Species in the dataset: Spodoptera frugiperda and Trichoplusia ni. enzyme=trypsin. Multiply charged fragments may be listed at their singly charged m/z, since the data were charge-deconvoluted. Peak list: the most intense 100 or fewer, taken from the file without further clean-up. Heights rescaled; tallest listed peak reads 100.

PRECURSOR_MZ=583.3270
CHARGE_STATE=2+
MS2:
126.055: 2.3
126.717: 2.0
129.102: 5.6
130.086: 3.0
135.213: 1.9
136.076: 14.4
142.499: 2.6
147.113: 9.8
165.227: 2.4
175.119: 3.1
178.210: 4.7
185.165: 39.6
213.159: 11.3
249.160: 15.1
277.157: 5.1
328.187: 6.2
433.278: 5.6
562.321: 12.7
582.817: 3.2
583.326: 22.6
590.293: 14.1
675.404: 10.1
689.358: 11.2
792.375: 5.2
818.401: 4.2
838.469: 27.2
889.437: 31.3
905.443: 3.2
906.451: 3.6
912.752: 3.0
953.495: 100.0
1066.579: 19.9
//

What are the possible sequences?
VLN(+0.98)YIETGKK
ID confidence: confident, 99%

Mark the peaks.
m/z 953.495: y8
m/z 185.165: a2
m/z 838.469: y7
m/z 583.326: precursor++
m/z 1066.579: y9
m/z 249.160: int YI-CO
m/z 136.076: immonium Y
m/z 562.321: y5
m/z 213.159: b2
m/z 675.404: y6
m/z 147.113: y1
m/z 328.187: b3
m/z 433.278: y4
m/z 129.102: y1-H2O
m/z 277.157: int YI
m/z 130.086: y1-NH3

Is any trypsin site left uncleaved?
The peptide has 1, after K9.

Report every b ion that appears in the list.
b2 and b3.